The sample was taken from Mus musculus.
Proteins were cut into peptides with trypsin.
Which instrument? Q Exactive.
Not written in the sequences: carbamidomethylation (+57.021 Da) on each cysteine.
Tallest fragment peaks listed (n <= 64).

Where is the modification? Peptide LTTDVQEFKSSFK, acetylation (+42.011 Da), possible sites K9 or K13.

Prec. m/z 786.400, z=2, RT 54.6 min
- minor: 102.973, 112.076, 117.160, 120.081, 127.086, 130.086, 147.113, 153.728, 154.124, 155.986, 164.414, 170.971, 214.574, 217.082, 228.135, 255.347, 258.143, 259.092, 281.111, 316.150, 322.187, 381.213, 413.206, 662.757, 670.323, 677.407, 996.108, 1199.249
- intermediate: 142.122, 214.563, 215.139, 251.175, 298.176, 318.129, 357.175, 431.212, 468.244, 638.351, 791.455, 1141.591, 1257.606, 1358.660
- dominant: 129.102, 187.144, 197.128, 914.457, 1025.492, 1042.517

The modification is placed on K9, which gives LTTDVQEFK[Acetyl]SSFK. Ion evidence (y1 at 147.113, y3 at 381.213 and y4 at 468.244) fits K9, not K13.

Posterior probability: 99%
Fragment matches: 120.08 is Imm-F; 129.10 is y1-H2O; 130.09 is y1-NH3; 147.11 is y1; 187.14 is a2; 197.13 is b2-H2O; 215.14 is b2; 217.08 is internal TD; 228.14 is internal VQ; 258.14 is internal K[Acetyl]S; 298.18 is b3-H2O; 316.15 is internal TDV; 318.13 is internal TTD; 357.18 is internal VQE; 381.21 is y3; 413.21 is b4-H2O; 431.21 is b4; 468.24 is y4; 638.35 is y5; 670.32 is y11-H2O++; 914.46 is y7; 1025.49 is y8-NH3; 1042.52 is y8; 1141.59 is y9